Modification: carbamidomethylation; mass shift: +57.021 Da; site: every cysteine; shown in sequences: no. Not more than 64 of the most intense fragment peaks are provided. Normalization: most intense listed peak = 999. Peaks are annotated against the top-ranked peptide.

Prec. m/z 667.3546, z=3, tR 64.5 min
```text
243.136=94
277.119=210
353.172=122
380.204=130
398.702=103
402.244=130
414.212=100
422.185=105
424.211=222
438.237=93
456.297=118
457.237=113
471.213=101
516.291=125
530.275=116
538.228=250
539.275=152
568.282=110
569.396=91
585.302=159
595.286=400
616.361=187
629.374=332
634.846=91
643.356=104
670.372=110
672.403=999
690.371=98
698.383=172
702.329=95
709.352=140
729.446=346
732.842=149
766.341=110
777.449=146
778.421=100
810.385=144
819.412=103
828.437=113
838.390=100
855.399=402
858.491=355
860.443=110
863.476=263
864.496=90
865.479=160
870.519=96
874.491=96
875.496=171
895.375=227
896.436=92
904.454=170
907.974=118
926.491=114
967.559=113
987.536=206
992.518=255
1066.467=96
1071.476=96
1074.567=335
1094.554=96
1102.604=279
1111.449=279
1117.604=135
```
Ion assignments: 457.237 b4, 585.302 b5, 616.361 y5, 698.383 b6, 729.446 y6, 810.385 b7-NH3, 858.491 y7, 926.491 b8, 987.536 y8, 1074.567 y9
Possible peptides:
#1 LSQQQIEVSEEIQDLLK | 99%
Modifications: none | Theoretical neutral mass: 1999.0474 Da | Matched intensity: 19% | Cleavages seen: 8 of 16 | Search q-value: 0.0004

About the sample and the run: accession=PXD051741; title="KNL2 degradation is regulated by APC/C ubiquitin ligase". The origin of the sample is Arabidopsis thaliana. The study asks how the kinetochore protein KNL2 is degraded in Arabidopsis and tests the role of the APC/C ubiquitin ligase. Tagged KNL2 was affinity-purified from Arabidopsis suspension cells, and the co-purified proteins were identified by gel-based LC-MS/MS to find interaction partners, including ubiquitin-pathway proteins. The sample: extract: IgG bead affinity purification, in-gel tryptic digest. Digested with trypsin. Note that the instrument was maXis.